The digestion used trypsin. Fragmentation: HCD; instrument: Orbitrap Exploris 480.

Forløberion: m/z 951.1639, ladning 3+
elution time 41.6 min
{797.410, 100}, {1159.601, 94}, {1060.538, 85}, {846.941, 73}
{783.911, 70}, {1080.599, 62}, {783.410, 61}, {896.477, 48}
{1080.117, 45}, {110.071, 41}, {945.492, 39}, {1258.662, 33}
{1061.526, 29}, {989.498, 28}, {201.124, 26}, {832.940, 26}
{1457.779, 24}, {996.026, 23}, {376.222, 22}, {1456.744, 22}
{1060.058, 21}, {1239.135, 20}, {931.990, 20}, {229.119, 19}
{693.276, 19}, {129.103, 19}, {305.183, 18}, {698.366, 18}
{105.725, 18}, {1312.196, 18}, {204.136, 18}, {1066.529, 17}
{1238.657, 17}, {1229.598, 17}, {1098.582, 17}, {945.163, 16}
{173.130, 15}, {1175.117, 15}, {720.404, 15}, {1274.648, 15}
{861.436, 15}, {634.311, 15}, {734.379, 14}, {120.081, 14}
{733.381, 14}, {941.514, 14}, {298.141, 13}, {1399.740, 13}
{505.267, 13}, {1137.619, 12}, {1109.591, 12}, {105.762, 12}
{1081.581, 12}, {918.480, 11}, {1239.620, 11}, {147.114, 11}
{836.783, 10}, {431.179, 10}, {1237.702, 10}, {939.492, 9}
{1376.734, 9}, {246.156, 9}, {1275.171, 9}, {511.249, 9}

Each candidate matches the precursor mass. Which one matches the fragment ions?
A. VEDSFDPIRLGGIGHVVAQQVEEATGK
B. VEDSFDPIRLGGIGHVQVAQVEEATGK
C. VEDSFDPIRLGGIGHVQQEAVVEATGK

A fits best.

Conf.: 99%
What each peak is: {"147.114": "y1", "204.136": "y2", "305.183": "y3", "376.222": "y4", "505.267": "y5", "634.311": "y6", "733.381": "y7", "861.436": "y8", "989.498": "y9", "1060.538": "y10", "1159.601": "y11", "1258.662": "y12", "698.366": "y13²⁺", "783.410": "y15²⁺", "1080.117": "y21²⁺", "1137.619": "y22²⁺", "836.783": "y24³⁺", "1312.196": "y25²⁺", "229.119": "b2", "431.179": "b4", "693.276": "b6", "1399.740": "b13", "1456.744": "b14", "797.410": "b15²⁺", "846.941": "b16²⁺", "896.477": "b17²⁺", "931.990": "b18²⁺", "996.026": "b19²⁺", "1060.058": "b20²⁺", "1109.591": "b21²⁺", "129.103": "y1-H2O", "201.124": "a2", "945.163": "parent-H2O³⁺", "945.492": "parent-NH3³⁺", "110.071": "H immonium", "120.081": "F immonium", "783.911": "y15²⁺ 13C"}